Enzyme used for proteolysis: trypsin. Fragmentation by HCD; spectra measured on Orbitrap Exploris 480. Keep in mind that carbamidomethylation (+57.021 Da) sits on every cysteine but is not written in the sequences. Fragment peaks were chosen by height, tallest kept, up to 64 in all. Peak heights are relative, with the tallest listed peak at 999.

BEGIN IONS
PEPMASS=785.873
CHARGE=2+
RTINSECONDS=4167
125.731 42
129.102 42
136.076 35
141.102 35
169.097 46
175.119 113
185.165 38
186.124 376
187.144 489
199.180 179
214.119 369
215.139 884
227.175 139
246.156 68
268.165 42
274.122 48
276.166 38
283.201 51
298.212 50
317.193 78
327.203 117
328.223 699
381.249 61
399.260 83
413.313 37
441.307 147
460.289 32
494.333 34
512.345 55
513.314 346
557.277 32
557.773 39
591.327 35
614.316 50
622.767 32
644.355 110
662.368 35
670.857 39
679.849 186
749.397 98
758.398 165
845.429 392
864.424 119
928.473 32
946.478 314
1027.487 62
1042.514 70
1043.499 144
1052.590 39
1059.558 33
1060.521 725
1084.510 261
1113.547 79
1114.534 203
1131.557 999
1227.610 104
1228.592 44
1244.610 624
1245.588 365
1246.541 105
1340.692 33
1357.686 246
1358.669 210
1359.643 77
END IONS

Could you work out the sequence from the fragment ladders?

Charge 2+ and m/z 785.873 put the neutral mass of the precursor at 1569.731 Da.

y-ion ladder, read starting at the C-terminus, from H2O plus a proton (19.018):
y1 175.119: +156.101 = R
y2 276.166: +101.047 = T
y4 460.289: +184.123 = perhaps A + L/I (order unknown)
y5 591.327: +131.038 = M
y6 662.368: +71.041 = A
y7 749.397: +87.029 = S
y8 864.424: +115.027 = D
y9 1027.487: +163.063 = Y
y10 1084.510: +57.023 = G
Subtracting the last y ion from MH+: 486.23 = an unassigned stretch

From the N-terminus, the b series, with one proton (1.007) as its origin:
b2 214.119: +213.112 = perhaps G + R, or N + V (order unknown)
b3 327.203: +113.084 = L/I

Between the cleavages of b 327.203 and y 1084.510, by the precursor mass: 160.03 = C(+57.02)

These steps get as far as <213.112>LCGYDSAM<184.123>TR, leaving the gaps open. L = Leu or Ile.

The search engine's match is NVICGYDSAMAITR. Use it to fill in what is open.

213.112 Da is NV, whose residues add up to 213.111.
184.123 Da is AI, whose residues add up to 184.121.
Calculated mass 1569.728 Da; observed 1569.731 Da.

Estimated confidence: 0.99
Labelled peaks:
a2	186.124
b2	214.119
y10	1084.510
y8	864.424
b3	327.203
y1	175.119
y6-H2O	644.355
y7	749.397
y9	1027.487
y2	276.166
imm(Y)	136.076
y6	662.368
y5	591.327
y4	460.289
Probable co-eluting peptide: TIIIANTSNMPVAAR (2+, m/z 786.43): b2 215.139, y2 246.156, y3 317.193, b3 328.223, b4 441.307, b5 512.345, y5 513.314, y7 758.398, y8 845.429, y9 946.478, y10 1060.521, y11 1131.557